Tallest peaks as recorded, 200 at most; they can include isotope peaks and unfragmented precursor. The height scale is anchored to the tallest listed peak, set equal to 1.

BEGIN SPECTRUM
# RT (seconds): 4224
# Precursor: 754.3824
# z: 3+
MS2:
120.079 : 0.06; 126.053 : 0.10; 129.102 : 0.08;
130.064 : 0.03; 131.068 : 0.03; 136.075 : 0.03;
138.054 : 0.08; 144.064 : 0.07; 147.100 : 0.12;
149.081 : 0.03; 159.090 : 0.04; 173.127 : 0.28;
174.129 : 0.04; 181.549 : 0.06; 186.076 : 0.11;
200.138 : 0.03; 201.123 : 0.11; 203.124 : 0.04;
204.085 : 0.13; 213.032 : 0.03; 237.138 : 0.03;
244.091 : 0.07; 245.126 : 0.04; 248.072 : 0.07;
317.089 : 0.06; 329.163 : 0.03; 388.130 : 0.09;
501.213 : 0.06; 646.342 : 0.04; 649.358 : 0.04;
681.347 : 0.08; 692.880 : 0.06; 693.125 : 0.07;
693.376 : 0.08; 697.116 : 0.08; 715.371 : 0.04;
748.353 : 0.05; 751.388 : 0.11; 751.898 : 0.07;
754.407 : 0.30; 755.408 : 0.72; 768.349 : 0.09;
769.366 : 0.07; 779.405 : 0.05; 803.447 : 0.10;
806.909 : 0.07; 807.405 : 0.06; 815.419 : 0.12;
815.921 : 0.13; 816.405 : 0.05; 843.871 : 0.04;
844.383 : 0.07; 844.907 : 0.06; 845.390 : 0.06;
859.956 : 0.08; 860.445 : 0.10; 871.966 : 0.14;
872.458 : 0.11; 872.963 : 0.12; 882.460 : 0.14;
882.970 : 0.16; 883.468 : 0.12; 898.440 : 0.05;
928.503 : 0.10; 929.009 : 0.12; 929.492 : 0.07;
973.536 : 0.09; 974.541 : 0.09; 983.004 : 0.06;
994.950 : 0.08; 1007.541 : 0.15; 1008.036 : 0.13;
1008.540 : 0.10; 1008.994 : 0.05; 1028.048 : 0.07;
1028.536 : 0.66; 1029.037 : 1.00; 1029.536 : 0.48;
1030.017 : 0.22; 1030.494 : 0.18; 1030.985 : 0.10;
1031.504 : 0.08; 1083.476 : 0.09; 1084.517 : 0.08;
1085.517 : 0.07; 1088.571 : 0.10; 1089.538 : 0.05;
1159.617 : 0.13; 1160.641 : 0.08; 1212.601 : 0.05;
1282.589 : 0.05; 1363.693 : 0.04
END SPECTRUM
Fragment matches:
803.447: y7
1088.571: y10 +DAV
1159.617: y11 +A
751.388: y14++ +DNI
815.419: y15++ +Q
871.966: y16++ +L
928.503: y17++ +L
1007.541: y19++ +SA
248.072: b2 +SC(+57.02)
806.909: y15-NH3++
317.089: b3-H2O
388.130: b4-H2O
501.213: b5-H2O
1084.517: b10-H2O
807.405: y15-NH3++ isotope
815.921: y15++ isotope
929.009: y17++ isotope
1008.036: y19++ isotope
1008.540: y19++ 2nd isotope
1085.517: b10-H2O isotope
Best match: SC(+57.02)SALLQDNIADAVAC(+57.02)AKRVV
Certainty: 0.90
Formula: C93H161N29O32S2
Mass error: -2.2 ppm
Intensity explained: 19%
Cleavages seen: 8 of 20
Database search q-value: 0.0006
Taxon: Homo sapiens
Precursor neutral mass: 2260.125 Da

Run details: Source organism: Homo sapiens. Tear proteins reduced (DTT) and alkylated (IAA), passed through 10 kDa filter; filtrate peptides desalted on Strata-X SPE; nanoLC on Ultimate3000 with Orbitrap Eclipse, HCD-product-dependent ETD/EThcD; Byonic search. Experimental condition: material: tear fluid; extract: endogenous peptides (10 kDa filtrate). Data were acquired on peptides that had not been treated with a protease. Precursors were fragmented using HCD; instrument: Orbitrap Eclipse.